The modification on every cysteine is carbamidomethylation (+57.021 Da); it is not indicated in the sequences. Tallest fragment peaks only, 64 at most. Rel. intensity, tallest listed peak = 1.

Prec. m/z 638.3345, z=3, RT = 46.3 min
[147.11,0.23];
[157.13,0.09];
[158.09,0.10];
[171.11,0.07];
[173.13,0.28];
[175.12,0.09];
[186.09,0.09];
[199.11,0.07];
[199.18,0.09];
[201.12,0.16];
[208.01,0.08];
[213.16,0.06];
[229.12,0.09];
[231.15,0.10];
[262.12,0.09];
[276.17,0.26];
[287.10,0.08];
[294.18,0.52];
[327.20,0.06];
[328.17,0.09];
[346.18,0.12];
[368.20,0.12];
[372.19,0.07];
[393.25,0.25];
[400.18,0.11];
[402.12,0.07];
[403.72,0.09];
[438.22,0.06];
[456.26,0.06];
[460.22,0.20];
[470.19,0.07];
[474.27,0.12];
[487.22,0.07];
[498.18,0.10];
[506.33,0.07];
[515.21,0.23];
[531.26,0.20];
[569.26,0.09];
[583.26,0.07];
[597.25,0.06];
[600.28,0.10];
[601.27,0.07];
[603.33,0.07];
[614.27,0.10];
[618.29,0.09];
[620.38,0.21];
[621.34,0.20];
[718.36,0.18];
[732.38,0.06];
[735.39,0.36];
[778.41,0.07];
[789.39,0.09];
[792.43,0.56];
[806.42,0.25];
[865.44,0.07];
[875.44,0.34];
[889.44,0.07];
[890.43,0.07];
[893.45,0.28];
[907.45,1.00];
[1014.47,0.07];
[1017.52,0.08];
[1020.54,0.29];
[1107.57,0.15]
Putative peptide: KFPTFNASLDGDNLVFK (99%)
Modified residues: none; Theoretical neutral mass: 1911.9731 Da; Error: +4.5 ppm; Share of listed intensity explained: 81%; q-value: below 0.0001
Ions assigned: 147.11 (y1); 158.09 (int(NA-CO)); 171.11 (int(PT-CO)); 173.13 (int(SL-CO)); 186.09 (int(NA)); 199.11 (int(PT)); 201.12 (int(SL)); 213.16 (int(LV)); 229.12 (int(LD)); 262.12 (int(FN)); 276.17 (b2); 287.10 (int(GDN)); 294.18 (y2); 327.20 (int(NLV)); 328.17 (int(FPT-H2O)); 346.18 (int(FPT)); 368.20 (b6++); 393.25 (y3); 400.18 (int(GDNL)); 402.12 (int(DGDN)); 403.72 (b7++); 438.22 (b8-H2O++); 456.26 (b4-H2O); 460.22 (int(PTFN)); 474.27 (b4); 506.33 (y4); 531.26 (int(PTFNA)); 603.33 (b5-H2O); 618.29 (int(PTFNAS)); 620.38 (y5); 621.34 (b5); 718.36 (b6-NH3); 735.39 (b6); 789.39 (b7-NH3); 792.43 (y7); 806.42 (b7); 875.44 (b8-H2O); 889.44 (y8-H2O); 890.43 (y8-NH3); 893.45 (b8); 907.45 (y8); 1020.54 (y9); 1107.57 (y10)

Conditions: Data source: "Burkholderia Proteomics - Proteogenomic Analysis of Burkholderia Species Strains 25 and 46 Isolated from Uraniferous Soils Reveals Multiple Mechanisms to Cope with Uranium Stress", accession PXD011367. Biological source: Burkholderia sp. H5.7(2011). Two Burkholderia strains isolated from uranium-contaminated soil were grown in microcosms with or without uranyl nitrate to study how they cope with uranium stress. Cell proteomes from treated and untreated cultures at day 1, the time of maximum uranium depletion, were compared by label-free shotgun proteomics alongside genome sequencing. Experimental condition: strain: SRS-46; genome: SAMN08567954; material: cells; treatment: untreated (no uranium); dose: 0 µM uranium; time: 1 day; medium: 4 M medium with 0.04% yeast extract. Protease: trypsin. The mass spectrometer used for acquisition was Q Exactive.